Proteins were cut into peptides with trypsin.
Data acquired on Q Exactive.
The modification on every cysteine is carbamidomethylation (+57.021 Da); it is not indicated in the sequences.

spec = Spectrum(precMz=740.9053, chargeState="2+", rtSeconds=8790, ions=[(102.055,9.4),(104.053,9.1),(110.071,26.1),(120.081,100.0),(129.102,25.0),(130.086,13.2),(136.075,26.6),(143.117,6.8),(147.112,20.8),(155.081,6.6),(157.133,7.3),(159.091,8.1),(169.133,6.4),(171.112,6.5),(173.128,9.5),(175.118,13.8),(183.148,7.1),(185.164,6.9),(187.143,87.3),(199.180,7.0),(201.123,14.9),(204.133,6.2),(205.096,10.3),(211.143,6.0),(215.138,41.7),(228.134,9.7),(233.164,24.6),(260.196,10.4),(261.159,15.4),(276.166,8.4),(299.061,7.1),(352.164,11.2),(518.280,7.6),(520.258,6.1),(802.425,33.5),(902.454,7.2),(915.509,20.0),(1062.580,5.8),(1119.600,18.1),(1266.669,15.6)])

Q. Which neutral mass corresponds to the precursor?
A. Mass (neutral) 1479.796 Da, computed as (m/z − 1.00728) × 2.

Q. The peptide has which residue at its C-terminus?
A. K (lysine).

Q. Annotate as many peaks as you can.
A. 147.112 is y1, 260.196 is y2, 518.280 is y4, 802.425 is y7, 915.509 is y8, 1062.580 is y9, 1119.600 is y10, 1266.669 is y11, 215.138 is b2, 129.102 is y1-H2O, 130.086 is y1-NH3, 187.143 is a2, 143.117 is int(LG-CO), 171.112 is int(LG), 205.096 is int(FG), 228.134 is int(NI), 233.164 is int(LF-CO), 261.159 is int(LF), 352.164 is int(FGF), 102.055 is immonium E, 120.081 is immonium F

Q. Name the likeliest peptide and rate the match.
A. TLFGFLGNIEELK (prob. 0.99)

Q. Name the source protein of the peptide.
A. Serine and arginine rich splicing factor 11 (SRSF11, A0A671Z3N8), residues 24 to 36.